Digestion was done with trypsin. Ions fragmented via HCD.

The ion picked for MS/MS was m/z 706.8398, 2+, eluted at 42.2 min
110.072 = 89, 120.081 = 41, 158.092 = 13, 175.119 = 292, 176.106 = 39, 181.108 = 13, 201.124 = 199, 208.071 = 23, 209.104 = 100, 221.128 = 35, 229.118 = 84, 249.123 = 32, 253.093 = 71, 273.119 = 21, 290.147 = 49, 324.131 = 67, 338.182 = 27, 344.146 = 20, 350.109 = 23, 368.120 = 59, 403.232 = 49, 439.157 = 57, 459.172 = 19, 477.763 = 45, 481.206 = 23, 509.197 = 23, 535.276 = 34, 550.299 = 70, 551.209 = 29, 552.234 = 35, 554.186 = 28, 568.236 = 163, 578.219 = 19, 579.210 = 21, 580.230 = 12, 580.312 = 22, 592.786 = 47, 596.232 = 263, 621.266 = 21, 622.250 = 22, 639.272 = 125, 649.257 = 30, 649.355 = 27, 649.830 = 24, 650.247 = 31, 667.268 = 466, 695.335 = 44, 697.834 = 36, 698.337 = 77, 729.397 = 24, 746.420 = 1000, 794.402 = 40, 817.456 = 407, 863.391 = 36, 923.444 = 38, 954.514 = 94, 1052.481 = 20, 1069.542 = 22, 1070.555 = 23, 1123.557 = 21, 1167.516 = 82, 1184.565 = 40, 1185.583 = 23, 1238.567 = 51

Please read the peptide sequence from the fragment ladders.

The precursor sits at m/z 706.8398 with charge 2+, so the neutral mass is 1411.665 Da.

Starting from water plus a proton (19.018), the y series reads from the C-terminus:
y1 175.119: +156.101 = R
y2 290.147: +115.028 = D
y3 403.232: +113.085 = L/I
y4 550.299: +147.067 = F
y6 746.420: +196.121 = a gap that fits P + V (order open)
y7 817.456: +71.036 = A
y8 954.514: +137.058 = H
y9 1069.542: +115.028 = D
y10 1184.565: +115.023 = a gap consistent with D
Gap from the last y ion to MH+: 228.11 = a gap that fits D + L/I, or E + V, or M + P (order open)

Beginning at a proton (1.007), read the b ions from the N-terminus:
b2 229.118: +228.111 = a gap that fits D + L/I, or E + V, or M + P (order open)
b3 344.146: +115.028 = a gap consistent with D
b4 459.172: +115.026 = D
b5 596.232: +137.060 = H
b6 667.268: +71.036 = A
b8 863.391: +196.123 = a gap that fits P + V (order open)
b? 1238.567: +375.176 = a gap, left open
Last b ion to whole peptide (MH+, less water): 156.09 = R

What the steps support is [228.111 Da][115.028 Da]DHA[196.123 Da]FLDR; they leave the rest open. Read L as L or I.

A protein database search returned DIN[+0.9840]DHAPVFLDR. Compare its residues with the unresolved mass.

The gap of 228.111 is DI, calculated 228.111.
The gap of 115.028 is N[+0.9840], calculated 115.027.
The gap of 196.123 is PV, calculated 196.121.
Peptide mass: 1411.673 Da (calculated).

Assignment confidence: 90%
Peak identities:
746.42,y6
667.27,b6
817.46,y7
175.12,y1
596.23,b5
201.12,a2
568.24,a5
639.27,a6
209.10,int. HA
954.51,y8
110.07,Imm-H
229.12,b2
698.34,parent-NH3(2+)
253.09,int. DH
550.30,y4
324.13,int. DHA
368.12,int. N[+0.9840]DH
439.16,int. N[+0.9840]DHA
1238.57,b11
290.15,y2
403.23,y3
592.79,y10(2+)
477.76,y8(2+)
120.08,Imm-F
1184.57,y10
697.83,parent-H2O(2+)
863.39,b8
535.28,y9(2+)
650.25,b6-NH3
649.26,b6-H2O
729.40,y6-NH3
481.21,int. IN[+0.9840]DH
1069.54,y9
273.12,y2-NH3
579.21,b5-NH3
344.15,b3
578.22,b5-H2O
459.17,b4
158.09,y1-NH3
181.11,int. HA-CO